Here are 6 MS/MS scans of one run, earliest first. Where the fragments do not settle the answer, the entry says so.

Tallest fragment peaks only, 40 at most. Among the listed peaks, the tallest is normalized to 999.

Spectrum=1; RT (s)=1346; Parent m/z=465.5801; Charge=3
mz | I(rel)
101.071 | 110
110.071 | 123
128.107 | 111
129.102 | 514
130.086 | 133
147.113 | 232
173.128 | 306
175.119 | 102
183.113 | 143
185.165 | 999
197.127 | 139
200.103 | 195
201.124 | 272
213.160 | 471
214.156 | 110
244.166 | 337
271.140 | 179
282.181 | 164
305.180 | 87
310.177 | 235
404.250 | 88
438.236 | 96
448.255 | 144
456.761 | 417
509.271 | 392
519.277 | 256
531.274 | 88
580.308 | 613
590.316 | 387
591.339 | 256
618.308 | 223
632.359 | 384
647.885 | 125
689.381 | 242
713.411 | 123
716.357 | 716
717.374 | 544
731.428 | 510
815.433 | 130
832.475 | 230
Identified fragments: immonium Q 101.071 | y1-H2O 129.102 | y1-NH3 130.086 | y1 147.113 | y5 632.359 | y6-H2O 713.411 | y6 731.428
Best hit: RTQDYVVKEEK
Probability: 0.30
Alternatives: VQQVLDAAEAHGR picked at isotope +1 (0.25)

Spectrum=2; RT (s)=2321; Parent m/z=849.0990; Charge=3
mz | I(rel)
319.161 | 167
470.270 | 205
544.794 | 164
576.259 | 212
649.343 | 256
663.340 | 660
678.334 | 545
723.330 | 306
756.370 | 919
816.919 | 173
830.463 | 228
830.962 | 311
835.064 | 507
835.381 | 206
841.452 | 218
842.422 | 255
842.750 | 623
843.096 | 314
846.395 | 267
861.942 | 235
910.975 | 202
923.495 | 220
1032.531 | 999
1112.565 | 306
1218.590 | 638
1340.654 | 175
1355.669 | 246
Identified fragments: y3 319.161 | y6 576.259 | b12++ 663.340 | y13++ 678.334 | y7 723.330 | b14++ 756.370 | parent-H2O+++ 842.422 | parent-NH3+++ 842.750 | b8 846.395 | b17++ 910.975 | y10 1032.531 | y12 1218.590 | y13 1355.669
Best hit: SSRDDATLKLTHGEPLVFGAEGDK picked at isotope +2
Probability: 0.90
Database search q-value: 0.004

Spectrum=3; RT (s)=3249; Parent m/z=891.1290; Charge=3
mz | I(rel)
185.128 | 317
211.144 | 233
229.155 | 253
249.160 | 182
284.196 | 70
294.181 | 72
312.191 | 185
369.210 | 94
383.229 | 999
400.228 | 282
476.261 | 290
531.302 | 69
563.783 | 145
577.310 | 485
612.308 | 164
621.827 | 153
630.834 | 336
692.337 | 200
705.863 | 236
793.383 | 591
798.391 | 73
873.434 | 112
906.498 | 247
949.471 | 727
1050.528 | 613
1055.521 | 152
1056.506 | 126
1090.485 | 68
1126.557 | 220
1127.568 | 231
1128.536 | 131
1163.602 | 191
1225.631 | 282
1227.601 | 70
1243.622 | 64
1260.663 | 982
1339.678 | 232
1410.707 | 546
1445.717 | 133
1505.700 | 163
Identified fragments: b2 185.128 | int PL 211.144 | b3 284.196 | int PLT-H2O 294.181 | int PLT 312.191 | int PLTG 369.210 | int APLT 383.229 | y4 476.261 | b11++ 563.783 | y5 577.310 | y12-H2O++ 621.827 | y12++ 630.834 | y6 692.337 | b14++ 705.863 | y7 793.383 | y17-NH3++ 873.434 | y9 949.471 | y10 1050.528 | b10 1055.521 | b11 1126.557 | b11 isotope 1127.568 | y11 1163.602 | b12 1225.631 | y24++ 1243.622 | y12 1260.663 | b13 1339.678 | b14 1410.707 | y14 1445.717
Best hit: IAVTSQNHGFAVNAPLTGVTDTPFGR picked at isotope +1
Probability: 0.99
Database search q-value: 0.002

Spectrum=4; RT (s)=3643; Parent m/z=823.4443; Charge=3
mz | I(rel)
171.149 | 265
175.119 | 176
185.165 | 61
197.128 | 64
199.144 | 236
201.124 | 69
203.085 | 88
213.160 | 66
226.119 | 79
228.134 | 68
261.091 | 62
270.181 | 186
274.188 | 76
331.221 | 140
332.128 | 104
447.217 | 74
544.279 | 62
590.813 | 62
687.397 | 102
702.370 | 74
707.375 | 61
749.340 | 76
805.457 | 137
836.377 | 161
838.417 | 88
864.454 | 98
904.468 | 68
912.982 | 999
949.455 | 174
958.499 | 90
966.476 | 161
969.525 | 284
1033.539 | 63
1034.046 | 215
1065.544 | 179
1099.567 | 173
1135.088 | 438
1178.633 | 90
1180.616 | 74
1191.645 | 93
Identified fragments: a2 171.149 | y1 175.119 | b2 199.144 | int AM 203.085 | int VAG 228.134 | int ME 261.091 | b3 270.181 | y2 331.221 | int AME 332.128 | y6 687.397 | y18++ 864.454 | y19-NH3++ 904.468 | y19++ 912.982 | y21++ 1034.046 | y22++ 1099.567 | y23++ 1135.088
Best hit: VVAMELPSAAEVAGLLGGDAIGDRR picked at isotope +1
Probability: 0.90
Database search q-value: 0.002

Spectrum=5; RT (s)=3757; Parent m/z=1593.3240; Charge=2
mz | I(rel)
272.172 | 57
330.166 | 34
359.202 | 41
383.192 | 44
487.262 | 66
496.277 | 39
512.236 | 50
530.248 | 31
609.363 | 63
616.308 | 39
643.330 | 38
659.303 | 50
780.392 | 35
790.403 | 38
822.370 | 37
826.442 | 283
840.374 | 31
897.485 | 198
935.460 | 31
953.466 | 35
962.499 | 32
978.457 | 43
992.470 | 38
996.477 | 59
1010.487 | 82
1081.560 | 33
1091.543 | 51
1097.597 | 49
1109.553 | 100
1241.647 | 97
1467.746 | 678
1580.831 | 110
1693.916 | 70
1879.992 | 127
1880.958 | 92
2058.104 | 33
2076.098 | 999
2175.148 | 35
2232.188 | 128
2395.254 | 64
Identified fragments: y2 272.172 | b3 330.166 | y3 359.202 | int PVGE 383.192 | y4 487.262 | b5-H2O 496.277 | int PVGELL 609.363 | y5 616.308 | b6 643.330 | b7 790.403 | y7 826.442 | y8 897.485 | b8-H2O 935.460 | b8 953.466 | b9-H2O 992.470 | b9 1010.487 | a10 1081.560 | b10-H2O 1091.543 | y10 1097.597 | b10 1109.553 | y12 1241.647 | y14 1467.746 | y15 1580.831 | y16 1693.916 | y18 1879.992 | y20-H2O 2058.104 | y20 2076.098 | y21 2175.148 | y22 2232.188 | y23 2395.254
Best hit: LSELAEFYGVPVGELLPEGSTVAPLEQSPR picked at isotope +1
Probability: 0.99
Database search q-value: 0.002

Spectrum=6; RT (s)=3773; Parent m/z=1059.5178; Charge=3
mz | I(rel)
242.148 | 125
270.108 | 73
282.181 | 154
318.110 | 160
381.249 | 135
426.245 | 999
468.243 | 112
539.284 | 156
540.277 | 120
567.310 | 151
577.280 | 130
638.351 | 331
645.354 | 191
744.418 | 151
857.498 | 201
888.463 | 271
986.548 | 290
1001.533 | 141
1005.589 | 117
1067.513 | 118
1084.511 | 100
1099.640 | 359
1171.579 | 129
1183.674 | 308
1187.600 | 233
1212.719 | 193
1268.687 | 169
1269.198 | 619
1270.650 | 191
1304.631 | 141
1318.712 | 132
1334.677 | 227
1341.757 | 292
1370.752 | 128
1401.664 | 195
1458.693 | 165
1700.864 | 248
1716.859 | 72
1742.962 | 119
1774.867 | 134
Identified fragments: b3-NH3 270.108 | y4 426.245 | b11-H2O++ 577.280 | y8 888.463 | y9 1001.533 | b10-NH3 1067.513 | b11 1171.579 | y11 1187.600 | b12 1270.650 | y12 1334.677 | b13 1401.664 | b14 1458.693 | y16 1716.859
Best hit: QSADGRENLLSVMGPGDLFGELSLFDPGPR picked at isotope +2
Probability: 0.90
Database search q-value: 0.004

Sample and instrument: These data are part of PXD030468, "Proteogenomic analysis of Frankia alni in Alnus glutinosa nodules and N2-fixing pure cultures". The material is from Frankia alni. Pellets lysed in LDS buffer with bead-beating, short SDS-PAGE, single-band in-gel reduction, iodoacetamide alkylation and trypsin digestion. NanoLC C18 60 min gradient on a Q Exactive HF, Top20 data-dependent acquisition, spectral counting. Experimental condition: strain: ACN14a. Proteolysis was carried out with trypsin. Measurements were performed with Q Exactive HF as the instrument.